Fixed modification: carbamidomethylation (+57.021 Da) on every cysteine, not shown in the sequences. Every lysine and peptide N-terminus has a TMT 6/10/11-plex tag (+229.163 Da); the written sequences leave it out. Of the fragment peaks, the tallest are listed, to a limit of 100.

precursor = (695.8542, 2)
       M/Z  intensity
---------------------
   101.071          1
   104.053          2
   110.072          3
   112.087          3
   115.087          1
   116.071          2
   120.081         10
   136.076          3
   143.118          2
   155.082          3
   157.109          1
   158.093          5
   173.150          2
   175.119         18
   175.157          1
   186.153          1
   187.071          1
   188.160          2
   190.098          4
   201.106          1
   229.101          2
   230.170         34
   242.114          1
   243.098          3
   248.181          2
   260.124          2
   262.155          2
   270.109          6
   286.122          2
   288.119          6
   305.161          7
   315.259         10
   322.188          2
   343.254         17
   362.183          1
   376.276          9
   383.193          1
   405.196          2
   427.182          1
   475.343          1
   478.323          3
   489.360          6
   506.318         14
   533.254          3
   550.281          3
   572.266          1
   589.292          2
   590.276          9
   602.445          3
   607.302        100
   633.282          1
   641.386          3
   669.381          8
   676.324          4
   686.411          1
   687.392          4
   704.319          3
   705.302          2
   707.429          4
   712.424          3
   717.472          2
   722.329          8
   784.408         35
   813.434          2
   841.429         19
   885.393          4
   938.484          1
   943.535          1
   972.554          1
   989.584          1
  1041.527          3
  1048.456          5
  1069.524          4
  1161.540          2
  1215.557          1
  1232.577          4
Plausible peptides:
#1 LYYN[+0.9840]GPMFR (99%)
Mods: deamidation on N4; Chemical formula: C63[13C]4H96N13[15N]O16S; Calculated mass: 1389.6954 Da; Mass error: -1.1 ppm; Explained intensity: 79%; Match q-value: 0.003; Precursor neutral mass: 1389.694 Da
Interpreted peaks: y1 (175.12); y2 (322.19); y4 (550.28); y5 (607.30); y6 (722.33); y7 (885.39); y8 (1048.46); b1 (343.25); b2 (506.32); b3 (669.38); b4 (784.41); b5 (841.43); b6 (938.48); b7 (1069.52); y1-H2O (157.11); y1-NH3 (158.09); y2-NH3 (305.16); y4-NH3 (533.25); y5-NH3 (590.28); y6-NH3 (705.30); a1 (315.26); a2 (478.32); a3 (641.39); a5 (813.43); a7 (1041.53); internal GP (155.08); internal PM-CO (201.11); internal PM (229.10); internal N[+0.9840]GP (270.11); internal GPM (286.12); immonium M (104.05); immonium R-NH3 (112.09); immonium F (120.08); immonium Y (136.08); tag ion (230.17)

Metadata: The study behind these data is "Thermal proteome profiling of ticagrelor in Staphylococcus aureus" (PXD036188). The biological source of the sample is Staphylococcus aureus. Sample details: tmt mix: ticagrelor doses and temperatures (2D thermal proteome profiling). The protein sample was treated with trypsin for digestion. The data come from Q Exactive.